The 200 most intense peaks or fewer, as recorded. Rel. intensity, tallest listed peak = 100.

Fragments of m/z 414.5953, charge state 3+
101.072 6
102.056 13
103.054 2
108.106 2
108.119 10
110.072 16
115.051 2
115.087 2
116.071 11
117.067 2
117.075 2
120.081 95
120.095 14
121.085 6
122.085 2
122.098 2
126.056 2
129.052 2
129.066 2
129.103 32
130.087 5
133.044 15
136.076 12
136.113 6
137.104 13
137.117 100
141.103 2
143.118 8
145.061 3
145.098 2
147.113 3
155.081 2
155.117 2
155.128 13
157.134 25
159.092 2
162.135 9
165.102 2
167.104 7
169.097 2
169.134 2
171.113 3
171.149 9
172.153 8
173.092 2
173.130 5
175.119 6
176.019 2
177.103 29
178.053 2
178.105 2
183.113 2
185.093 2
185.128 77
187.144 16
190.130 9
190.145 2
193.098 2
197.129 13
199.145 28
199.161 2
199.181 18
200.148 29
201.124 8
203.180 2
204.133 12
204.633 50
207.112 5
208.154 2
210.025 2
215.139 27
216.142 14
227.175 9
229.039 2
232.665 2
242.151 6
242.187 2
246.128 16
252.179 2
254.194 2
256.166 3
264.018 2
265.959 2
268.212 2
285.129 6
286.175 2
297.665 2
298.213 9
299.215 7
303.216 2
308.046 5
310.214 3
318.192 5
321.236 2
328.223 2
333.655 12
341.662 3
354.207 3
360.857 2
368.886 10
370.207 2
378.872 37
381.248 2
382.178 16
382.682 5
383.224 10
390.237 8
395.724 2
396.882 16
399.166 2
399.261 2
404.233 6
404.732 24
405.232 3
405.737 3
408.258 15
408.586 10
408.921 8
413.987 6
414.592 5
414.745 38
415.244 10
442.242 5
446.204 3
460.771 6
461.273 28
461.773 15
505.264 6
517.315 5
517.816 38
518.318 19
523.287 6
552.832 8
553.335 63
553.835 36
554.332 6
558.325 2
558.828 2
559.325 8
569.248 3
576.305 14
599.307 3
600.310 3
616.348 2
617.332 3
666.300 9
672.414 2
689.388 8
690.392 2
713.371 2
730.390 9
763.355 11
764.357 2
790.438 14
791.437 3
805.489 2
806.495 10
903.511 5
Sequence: K[Label:13C(6)15N(2)]ALLTLADGR[Label:13C(6)15N(4)]R[Label:13C(6)15N(4)] (prob. 0.99)
Theoretical neutral mass: 1240.7610 Da; Explained intensity: 28%; Backbone bonds with an ion: 9 of 10; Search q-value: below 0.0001; From protein: Annexin A3 (ANXA3, P12429); Protein positions: 154-164; Neutral mass: 1240.764 Da; Stretches of unproven order: G9-R10
Annotated peaks:
y1: 185.13
y3: 408.26
y3++: 204.63
y4: 523.29
y5++: 297.67
y6++: 354.21
y7++: 404.73
y8++: 461.27
y9++: 517.82
y10++: 553.34
b2: 208.15
b3: 321.24
y7-H2O: 790.44
y7-H2O++: 395.72
b2-H2O: 190.15
precursor+++: 414.59
internal-TLA: 286.18
internal-ALL: 298.21
internal-LLT-H2O: 310.21
internal-LLT: 328.22
internal-ALLT: 399.26
y7++ M+1: 405.23
y8++ M+1: 461.77
y9++ M+1: 518.32
y10++ M+1: 553.84
y10++ M+2: 554.33
y7-H2O M+1: 791.44

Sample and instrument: Experimental condition: organism: Homo sapiens; hepatitis C virus; strain: Huh7.5; material: cell lysate streptavidin pull-down; extract: biotinylated proteins, streptavidin enrichment, in-gel trypsin digest. The protein sample was treated with trypsin for digestion. The mass spectrometer used was Q Exactive, with HCD as the fragmentation method.